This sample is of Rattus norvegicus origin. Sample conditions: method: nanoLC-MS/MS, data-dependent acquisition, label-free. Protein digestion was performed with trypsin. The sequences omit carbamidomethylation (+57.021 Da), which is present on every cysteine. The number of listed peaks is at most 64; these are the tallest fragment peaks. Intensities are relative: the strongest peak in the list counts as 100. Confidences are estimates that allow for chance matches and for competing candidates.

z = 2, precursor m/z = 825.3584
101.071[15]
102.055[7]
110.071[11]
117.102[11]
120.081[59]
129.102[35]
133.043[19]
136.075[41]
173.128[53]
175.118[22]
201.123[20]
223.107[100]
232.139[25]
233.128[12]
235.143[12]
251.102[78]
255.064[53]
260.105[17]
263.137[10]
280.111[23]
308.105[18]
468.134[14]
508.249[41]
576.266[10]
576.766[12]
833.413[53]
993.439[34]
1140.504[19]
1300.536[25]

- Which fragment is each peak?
  223.107 is a2; 251.102 is b2; 120.081 is imm F; 833.413 is y7; 508.249 is y4; 136.075 is imm Y; 993.439 is y8; 232.139 is y2; 1300.536 is y10; 280.111 is int. CF-CO; 175.118 is y1; 133.043 is imm C(cam); 1140.504 is y9; 308.105 is int. CF; 260.105 is int. VC; 468.134 is int. CFC; 235.143 is int. YV-CO; 263.137 is int. YV; 102.055 is imm E

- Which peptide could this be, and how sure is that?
  SYVCFCPLDFEGR (0.99)